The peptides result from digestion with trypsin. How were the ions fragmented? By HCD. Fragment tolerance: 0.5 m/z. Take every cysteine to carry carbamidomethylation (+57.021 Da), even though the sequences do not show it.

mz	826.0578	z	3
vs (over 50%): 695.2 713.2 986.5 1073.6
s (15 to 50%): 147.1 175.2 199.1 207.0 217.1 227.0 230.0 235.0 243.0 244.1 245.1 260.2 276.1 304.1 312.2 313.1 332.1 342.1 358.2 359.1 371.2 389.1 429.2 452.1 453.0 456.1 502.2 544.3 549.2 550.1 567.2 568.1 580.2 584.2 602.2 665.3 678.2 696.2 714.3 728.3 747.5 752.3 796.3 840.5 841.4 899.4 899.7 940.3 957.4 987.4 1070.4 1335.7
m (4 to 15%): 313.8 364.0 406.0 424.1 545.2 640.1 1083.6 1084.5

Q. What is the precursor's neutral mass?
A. That works out to 2475.152 Da: (m/z − 1.00728) × 3.

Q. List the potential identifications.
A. EPEDNQPFLADFSSFSYLELK (confident, 99%)

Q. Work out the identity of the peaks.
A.
  147.1 y1
  199.1 a2
  227.0 b2
  260.2 y2
  371.2 y3-H2O
  389.1 y3
  502.2 y4
  567.2 b5-H2O
  665.3 y5
  695.2 b6-H2O
  696.2 b6-H2O isotope
  713.2 b6
  714.3 b6 isotope
  752.3 y6
  899.4 y7
  940.3 b8-NH3
  957.4 b8
  986.5 y8
  987.4 y8 isotope
  1070.4 b9
  1073.6 y9
  1335.7 y11

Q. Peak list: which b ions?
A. b2, b6, b8 and b9.

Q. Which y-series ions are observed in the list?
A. y1, y2, y3, y4, y5, y6, y7, y8, y9 and y11.